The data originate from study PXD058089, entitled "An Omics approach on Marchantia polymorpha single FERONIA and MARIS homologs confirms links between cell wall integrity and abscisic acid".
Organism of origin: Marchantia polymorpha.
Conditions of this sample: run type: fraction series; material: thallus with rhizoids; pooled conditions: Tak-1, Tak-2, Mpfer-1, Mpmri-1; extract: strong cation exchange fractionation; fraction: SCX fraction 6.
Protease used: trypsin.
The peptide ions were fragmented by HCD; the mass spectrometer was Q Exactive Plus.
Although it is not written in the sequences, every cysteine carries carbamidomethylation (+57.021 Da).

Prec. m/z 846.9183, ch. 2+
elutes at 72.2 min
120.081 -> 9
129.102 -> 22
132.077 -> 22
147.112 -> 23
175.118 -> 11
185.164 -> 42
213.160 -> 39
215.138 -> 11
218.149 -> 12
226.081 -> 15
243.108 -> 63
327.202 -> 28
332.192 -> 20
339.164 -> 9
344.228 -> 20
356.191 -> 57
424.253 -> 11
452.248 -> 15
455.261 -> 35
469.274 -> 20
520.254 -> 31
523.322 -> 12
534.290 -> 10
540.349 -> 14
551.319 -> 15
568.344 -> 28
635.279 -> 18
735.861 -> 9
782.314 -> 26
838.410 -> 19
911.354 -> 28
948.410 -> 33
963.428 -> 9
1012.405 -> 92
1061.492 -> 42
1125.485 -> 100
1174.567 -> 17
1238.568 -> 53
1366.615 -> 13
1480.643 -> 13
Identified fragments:
147.112,y_1
218.149,y_2
332.192,y_3
520.254,y_5
635.279,y_6
782.314,y_7
911.354,y_8
1012.405,y_9
1125.485,y_10
1238.568,y_11
1366.615,y_12
213.160,b_2
327.202,b_3
455.261,b_4
568.344,b_5
129.102,y_1-H2O
948.410,y_9-CH4SO
1061.492,y_10-CH4SO
1174.567,y_11-CH4SO
551.319,b_5-NH3
185.164,a_2
540.349,a_5
838.410,precursor-NH3^2+
215.138,int LT
243.108,int NQ
356.191,int LNQ
469.274,int LNQL
Leading candidate: VLNQLLTEM[+15.9949]DGMNAK
Match probability: 0.99
Modified residues: oxidation on M9
Formula: C70H121N19O25S2
Error: -0.1 ppm
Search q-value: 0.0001
Measured neutral mass: 1691.822 Da